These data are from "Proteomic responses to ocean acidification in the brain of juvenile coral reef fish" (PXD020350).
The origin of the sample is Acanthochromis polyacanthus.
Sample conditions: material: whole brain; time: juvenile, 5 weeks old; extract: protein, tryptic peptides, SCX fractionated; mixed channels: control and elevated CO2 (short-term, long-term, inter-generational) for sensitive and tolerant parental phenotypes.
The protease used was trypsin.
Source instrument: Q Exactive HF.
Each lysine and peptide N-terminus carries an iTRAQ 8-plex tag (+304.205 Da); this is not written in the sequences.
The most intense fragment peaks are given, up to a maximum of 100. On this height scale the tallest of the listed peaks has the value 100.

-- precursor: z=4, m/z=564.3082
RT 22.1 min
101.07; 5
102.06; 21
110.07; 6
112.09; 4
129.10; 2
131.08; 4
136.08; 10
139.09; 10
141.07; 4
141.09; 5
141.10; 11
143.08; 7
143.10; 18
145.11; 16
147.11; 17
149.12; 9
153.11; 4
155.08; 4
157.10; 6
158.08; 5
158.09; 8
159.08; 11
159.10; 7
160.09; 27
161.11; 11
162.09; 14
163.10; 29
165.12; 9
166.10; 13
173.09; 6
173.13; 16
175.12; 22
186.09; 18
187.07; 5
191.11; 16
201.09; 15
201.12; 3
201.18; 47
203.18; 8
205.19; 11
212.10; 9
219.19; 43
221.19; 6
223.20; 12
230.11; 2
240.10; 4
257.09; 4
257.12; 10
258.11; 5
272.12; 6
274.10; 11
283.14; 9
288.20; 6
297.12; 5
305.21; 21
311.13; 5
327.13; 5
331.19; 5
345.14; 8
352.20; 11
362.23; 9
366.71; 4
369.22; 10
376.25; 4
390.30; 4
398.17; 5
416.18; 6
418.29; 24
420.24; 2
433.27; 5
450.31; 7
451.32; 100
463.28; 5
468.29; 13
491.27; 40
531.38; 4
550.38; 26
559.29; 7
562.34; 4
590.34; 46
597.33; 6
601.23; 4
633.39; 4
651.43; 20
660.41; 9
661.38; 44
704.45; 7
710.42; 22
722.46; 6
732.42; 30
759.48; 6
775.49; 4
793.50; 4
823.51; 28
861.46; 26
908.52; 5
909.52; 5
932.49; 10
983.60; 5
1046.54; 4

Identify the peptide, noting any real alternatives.
GEVAAEANAASADAATVK
Certainty: 99%

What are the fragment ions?
451.32 [y1 +K], 550.38 [y2 +V], 651.43 [y3 +T], 722.46 [y4 +A], 793.50 [y5 +A], 362.23 [b1 +G], 491.27 [b2 +E], 590.34 [b3 +V], 661.38 [b4 +A], 732.42 [b5 +A], 861.46 [b6 +E], 932.49 [b7 +A], 1046.54 [b8 +N], 704.45 [y4-18], 775.49 [y5-18], 463.28 [a2], 562.34 [a3], 212.10 [int AAS-18], 230.11 [int AAS], 257.12 [int ANA], 258.11 [int ADA], 272.12 [int AAE], 274.10 [int SAD], 102.06 [immonium E], 305.21 [intact tag]